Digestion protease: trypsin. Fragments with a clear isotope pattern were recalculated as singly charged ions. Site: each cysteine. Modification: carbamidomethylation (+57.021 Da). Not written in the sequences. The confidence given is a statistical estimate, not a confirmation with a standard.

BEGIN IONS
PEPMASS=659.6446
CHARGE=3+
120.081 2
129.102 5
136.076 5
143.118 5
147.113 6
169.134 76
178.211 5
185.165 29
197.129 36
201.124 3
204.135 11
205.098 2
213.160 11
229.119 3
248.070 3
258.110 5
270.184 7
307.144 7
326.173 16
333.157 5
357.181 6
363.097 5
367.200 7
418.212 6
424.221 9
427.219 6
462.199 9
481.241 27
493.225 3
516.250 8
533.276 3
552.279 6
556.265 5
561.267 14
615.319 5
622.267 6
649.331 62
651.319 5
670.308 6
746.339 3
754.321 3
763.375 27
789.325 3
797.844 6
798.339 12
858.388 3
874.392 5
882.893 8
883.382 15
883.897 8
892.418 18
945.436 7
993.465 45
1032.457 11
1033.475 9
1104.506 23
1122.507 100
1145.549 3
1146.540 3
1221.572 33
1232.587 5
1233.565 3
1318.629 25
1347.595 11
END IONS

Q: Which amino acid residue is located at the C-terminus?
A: K, lysine.

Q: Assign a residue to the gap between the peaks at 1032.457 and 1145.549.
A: Gap 113.092: leucine or isoleucine (L/I), residue mass 113.084.

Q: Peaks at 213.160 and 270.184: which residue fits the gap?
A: The peaks are 57.024 apart, matching glycine (G) with residue mass 57.021.

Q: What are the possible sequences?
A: VIGLSCDSISSHVEWCK
How sure: high

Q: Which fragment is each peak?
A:
185.165,a2
1032.457,y8
213.160,b2
1347.595,y11
882.893,y15++
945.436,y7
307.144,y2
270.184,b3
147.113,y1
797.844,y13++
622.267,y4
129.102,y1-H2O
1232.587,y10
874.392,y15-NH3++
858.388,y6
493.225,y3
1145.549,y9
754.321,y12++
789.325,y13-NH3++

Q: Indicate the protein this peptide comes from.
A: 1-Cys peroxiredoxin (LOC113495619, A0A7E5VPM0, Trichoplusia ni), residues 65 to 81.

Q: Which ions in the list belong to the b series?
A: b2 and b3.

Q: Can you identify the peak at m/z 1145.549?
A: The signal at m/z 1145.549 corresponds to y9, namely the last 9 residues (ISSHVEWCK), charge 1+.

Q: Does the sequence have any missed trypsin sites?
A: None were missed.